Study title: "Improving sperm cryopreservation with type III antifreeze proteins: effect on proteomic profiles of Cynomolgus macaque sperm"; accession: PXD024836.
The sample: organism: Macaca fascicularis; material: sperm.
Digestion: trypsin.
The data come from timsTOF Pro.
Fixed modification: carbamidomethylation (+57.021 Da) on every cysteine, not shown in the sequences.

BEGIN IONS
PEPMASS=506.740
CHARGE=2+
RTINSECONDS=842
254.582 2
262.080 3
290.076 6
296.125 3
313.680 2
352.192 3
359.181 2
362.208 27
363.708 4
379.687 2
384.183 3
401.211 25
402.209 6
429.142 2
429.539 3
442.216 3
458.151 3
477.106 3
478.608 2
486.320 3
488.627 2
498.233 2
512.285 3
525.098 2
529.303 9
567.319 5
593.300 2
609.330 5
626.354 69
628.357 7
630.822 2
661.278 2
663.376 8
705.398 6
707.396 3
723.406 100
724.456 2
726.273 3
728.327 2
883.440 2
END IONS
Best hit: ECPPKPER [secure, 99%]
Mods: only the fixed ones; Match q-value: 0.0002; Peptide ends: one end was not made by the enzyme
Marked peaks: 723.406 = y6, 626.354 = y5, 362.208 = y6 2+, 401.211 = y3, 529.303 = y4, 705.398 = y6-H2O, 290.076 = b2, 609.330 = y5-NH3, 442.216 = y7 2+, 384.183 = y3-NH3, 262.080 = a2, 883.440 = y7, 498.233 = precursor-NH3 2+, 313.680 = y5 2+